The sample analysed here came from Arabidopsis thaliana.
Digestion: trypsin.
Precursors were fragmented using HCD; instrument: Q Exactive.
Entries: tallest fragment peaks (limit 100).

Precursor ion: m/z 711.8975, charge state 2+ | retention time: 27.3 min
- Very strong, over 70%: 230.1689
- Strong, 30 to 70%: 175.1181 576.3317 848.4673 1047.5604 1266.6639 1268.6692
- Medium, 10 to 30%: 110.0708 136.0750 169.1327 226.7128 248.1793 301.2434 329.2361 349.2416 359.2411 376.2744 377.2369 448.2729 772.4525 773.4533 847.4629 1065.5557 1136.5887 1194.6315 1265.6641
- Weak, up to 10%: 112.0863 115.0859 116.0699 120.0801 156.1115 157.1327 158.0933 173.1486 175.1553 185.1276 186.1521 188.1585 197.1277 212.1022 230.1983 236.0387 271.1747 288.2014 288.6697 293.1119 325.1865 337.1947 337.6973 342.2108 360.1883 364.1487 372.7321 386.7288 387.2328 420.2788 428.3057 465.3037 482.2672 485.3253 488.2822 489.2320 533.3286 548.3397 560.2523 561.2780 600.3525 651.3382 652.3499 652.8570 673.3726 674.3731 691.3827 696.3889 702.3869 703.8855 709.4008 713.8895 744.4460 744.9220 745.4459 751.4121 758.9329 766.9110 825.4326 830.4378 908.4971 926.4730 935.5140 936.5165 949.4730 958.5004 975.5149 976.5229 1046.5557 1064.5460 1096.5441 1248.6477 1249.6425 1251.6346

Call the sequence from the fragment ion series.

Taking the precursor at m/z 711.8975 with its charge of 2+, we get a neutral mass of 1421.780 Da.

y series (read from the C-terminus; start 19.018, water plus a proton):
y1 175.1181: +156.1003 = R
y2 288.2014: +113.0833 = L/I
y3 359.2411: +71.0397 = A
y4 488.2822: +129.0411 = E
y5 651.3382: +163.0560 = Y
y7 847.4629: +196.1247 = perhaps P + V (order unknown)
y8 975.5149: +128.0520 = Q
y9 1046.5557: +71.0408 = A
Step from the final y ion to the whole peptide (MH+): 376.23 = F with the terminal +229.16

The b series is read from the N-terminus and starts from a proton (1.007):
b1 377.2369: +376.2296 = F with the terminal +229.16
b2 448.2729: +71.0360 = A
b3 576.3317: +128.0588 = Q
b5 772.4525: +196.1208 = perhaps P + V (order unknown)
b6 935.5140: +163.0615 = Y
b7 1064.5460: +129.0320 = E
(MH+ - H2O) less the final b ion: 340.23 = an unread stretch

Sequence with mass gaps: (tmt)-FAQ{196.1208}YEALR. L is written for L/I.

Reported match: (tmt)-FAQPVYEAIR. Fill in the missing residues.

196.1208 Da is PV, whose residues add up to 196.121.
Peptide mass: 1421.787 Da (calculated).

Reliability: confident
Interpreted peaks: {"112.0863": "immonium R-17", "120.0801": "immonium F", "136.0750": "immonium Y", "158.0933": "y1-17", "175.1181": "y1", "230.1689": "tag ion", "271.1747": "y2-17", "288.2014": "y2", "325.1865": "int(QPV)", "342.2108": "y3-17", "349.2416": "a1", "359.2411": "y3", "360.1883": "int(PVY)", "364.1487": "int(YEA)", "377.2369": "b1", "420.2788": "a2", "448.2729": "b2", "488.2822": "y4", "489.2320": "int(PVYE)", "548.3397": "a3", "576.3317": "b3", "651.3382": "y5", "744.4460": "a5", "772.4525": "b5", "830.4378": "y7-17", "847.4629": "y7", "935.5140": "b6", "958.5004": "y8-17", "975.5149": "y8", "1046.5557": "y9", "1064.5460": "b7"}